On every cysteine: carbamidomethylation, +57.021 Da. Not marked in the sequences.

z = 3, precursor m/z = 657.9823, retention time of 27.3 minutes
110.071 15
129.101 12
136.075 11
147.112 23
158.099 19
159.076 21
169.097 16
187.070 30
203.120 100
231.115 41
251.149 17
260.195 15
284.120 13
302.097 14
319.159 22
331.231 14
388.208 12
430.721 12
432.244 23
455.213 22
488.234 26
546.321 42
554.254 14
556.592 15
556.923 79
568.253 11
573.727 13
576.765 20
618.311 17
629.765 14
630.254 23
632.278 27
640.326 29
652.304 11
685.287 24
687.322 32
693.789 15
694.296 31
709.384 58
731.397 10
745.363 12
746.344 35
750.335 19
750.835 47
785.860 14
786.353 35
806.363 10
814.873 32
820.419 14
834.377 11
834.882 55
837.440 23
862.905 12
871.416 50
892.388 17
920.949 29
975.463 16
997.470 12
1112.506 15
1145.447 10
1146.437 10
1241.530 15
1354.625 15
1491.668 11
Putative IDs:
1. MVIHHLEDCQYSQALK (firm, 99%)
Mods: only the fixed ones; Formula: C85H134N24O26S2; Calculated monoisotopic mass: 1970.9343 Da; Precursor mass error: -4.7 ppm; Intensity explained: 52%; Cleavages seen: 14 of 15; Measured neutral mass: 1970.925 Da; Stretches of unproven order: S12-Q13
Annotated peaks: immonium H (110.071), y(1)-H2O (129.101), immonium Y (136.075), y(1) (147.112), a(2) (203.120), b(2) (231.115), int. IH (251.149), y(2) (260.195), y(3) (331.231), int. IHH (388.208), b(7)++ (430.721), b(8)++ (488.234), y(5) (546.321), b(9)++ (568.253), b(5) (618.311), b(10)++ (632.278), precursor-NH3+++ (652.304), y(6) (709.384), b(6) (731.397), y(12)++ (746.344), y(13)-NH3++ (806.363), y(13)++ (814.873), y(7)-NH3 (820.419), y(7) (837.440), y(14)-NH3++ (862.905), y(14)++ (871.416), y(15)++ (920.949), b(8) (975.463), y(8) (997.470), y(9) (1112.506), y(10) (1241.530), y(11) (1354.625), y(12) (1491.668)

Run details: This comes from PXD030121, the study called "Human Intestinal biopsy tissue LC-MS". The analysed material came from Homo sapiens. Experimental condition: material: colon biopsy tissue; clinical group: severe ulcerative colitis; treatment: none (no infliximab history). Cleavage enzyme: trypsin. Fragmentation was carried out by HCD, with Orbitrap Exploris 480 as the instrument.